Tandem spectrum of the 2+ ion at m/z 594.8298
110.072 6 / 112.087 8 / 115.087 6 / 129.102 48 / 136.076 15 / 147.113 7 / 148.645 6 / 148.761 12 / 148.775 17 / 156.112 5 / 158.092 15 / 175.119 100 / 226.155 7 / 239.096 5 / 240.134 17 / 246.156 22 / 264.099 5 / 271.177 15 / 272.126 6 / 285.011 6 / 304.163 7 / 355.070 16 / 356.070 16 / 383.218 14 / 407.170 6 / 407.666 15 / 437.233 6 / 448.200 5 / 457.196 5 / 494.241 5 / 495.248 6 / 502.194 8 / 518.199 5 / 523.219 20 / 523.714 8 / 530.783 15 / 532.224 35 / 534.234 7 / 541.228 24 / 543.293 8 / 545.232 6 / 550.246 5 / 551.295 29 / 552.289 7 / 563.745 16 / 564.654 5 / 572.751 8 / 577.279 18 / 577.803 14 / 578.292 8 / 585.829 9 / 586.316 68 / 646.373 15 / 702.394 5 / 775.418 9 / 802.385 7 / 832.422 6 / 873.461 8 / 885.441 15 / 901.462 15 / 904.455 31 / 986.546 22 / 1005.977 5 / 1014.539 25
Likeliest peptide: KREEMAGVLR
ID confidence: confident
PTMs: none
Chemical formula: C49H89N17O15S
Calculated monoisotopic mass: 1187.6445 Da
Mass error: +0.5 ppm
Share of listed intensity explained: 40%
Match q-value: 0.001
Precursor neutral mass: 1187.645 Da
Order not shown by the fragments: M5-G7
Marked peaks: 175.119 is y1; 646.373 is y6; 775.418 is y7; 904.455 is y8; 530.783 is y9++; 543.293 is b4; 802.385 is b7; 901.462 is b8; 1014.539 is b9; 158.092 is y1-NH3; 271.177 is y2-NH3; 873.461 is a8; 986.546 is a9; 585.829 is parent-H2O++; 586.316 is parent-NH3++; 112.087 is Imm-R-NH3

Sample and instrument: Peptides were produced with trypsin as the protease. The instrument used was Q Exactive.